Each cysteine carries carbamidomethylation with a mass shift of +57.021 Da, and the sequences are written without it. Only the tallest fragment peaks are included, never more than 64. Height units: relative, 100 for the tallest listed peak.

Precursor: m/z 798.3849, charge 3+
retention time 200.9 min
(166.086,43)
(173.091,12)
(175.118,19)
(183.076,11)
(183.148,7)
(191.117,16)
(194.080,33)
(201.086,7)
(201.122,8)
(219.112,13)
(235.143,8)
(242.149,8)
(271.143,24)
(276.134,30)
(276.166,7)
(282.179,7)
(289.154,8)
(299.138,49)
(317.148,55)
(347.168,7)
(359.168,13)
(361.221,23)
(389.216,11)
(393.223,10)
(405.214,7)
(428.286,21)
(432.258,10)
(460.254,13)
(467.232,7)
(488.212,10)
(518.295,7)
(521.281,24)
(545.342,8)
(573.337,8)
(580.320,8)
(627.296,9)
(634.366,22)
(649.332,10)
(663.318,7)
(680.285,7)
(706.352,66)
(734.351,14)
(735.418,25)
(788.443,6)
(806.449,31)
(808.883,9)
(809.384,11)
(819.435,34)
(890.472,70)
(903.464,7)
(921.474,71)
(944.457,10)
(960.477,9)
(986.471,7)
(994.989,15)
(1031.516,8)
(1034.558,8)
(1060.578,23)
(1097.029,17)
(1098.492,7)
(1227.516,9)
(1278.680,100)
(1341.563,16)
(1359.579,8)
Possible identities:
#1 EAGFTSLAHSDENIDATIQAFR [confident]
Modified residues: none
Calculated monoisotopic mass: 2392.1295 Da
Mass error: +1.4 ppm
Explained intensity: 35%
Backbone bonds with an ion: 12 of 21
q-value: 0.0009
Peptide ends: one end was not made by the enzyme
Fragment ions:
(166.086,43) [none]
(173.091,12) [a2]
(175.118,19) [y1]
(183.076,11) [b2-H2O]
(183.148,7) [none]
(191.117,16) [none]
(194.080,33) [none]
(201.086,7) [b2]
(201.122,8) [none]
(219.112,13) [none]
(235.143,8) [none]
(242.149,8) [none]
(271.143,24) [none]
(276.134,30) [internal-AGF]
(276.166,7) [none]
(282.179,7) [none]
(289.154,8) [none]
(299.138,49) [none]
(317.148,55) [none]
(347.168,7) [internal-QAF]
(359.168,13) [none]
(361.221,23) [none]
(389.216,11) [none]
(393.223,10) [y3]
(405.214,7) [none]
(428.286,21) [none]
(432.258,10) [none]
(460.254,13) [internal-IQAF]
(467.232,7) [none]
(488.212,10) [b5-H2O]
(518.295,7) [none]
(521.281,24) [y4]
(545.342,8) [none]
(573.337,8) [none]
(580.320,8) [none]
(627.296,9) [none]
(634.366,22) [y5]
(649.332,10) [none]
(663.318,7) [none]
(680.285,7) [b13(2+)]
(706.352,66) [none]
(734.351,14) [none]
(735.418,25) [y6]
(788.443,6) [y7-H2O]
(806.449,31) [y7]
(808.883,9) [y14(2+)]
(809.384,11) [y14(2+) 13C]
(819.435,34) [none]
(890.472,70) [none]
(903.464,7) [y8-H2O]
(921.474,71) [y8]
(944.457,10) [y17(2+)]
(960.477,9) [none]
(986.471,7) [y18-NH3(2+)]
(994.989,15) [y18(2+)]
(1031.516,8) [none]
(1034.558,8) [y9]
(1060.578,23) [none]
(1097.029,17) [y20(2+)]
(1098.492,7) [none]
(1227.516,9) [b12-H2O]
(1278.680,100) [none]
(1341.563,16) [b13-H2O]
(1359.579,8) [b13]

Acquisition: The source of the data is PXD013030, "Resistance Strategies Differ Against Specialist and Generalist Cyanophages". Experimental condition: organism: Synechococcus; treatment: cyanophage infection. Digestion enzyme: trypsin. Instrument = Q Exactive; fragmentation = HCD.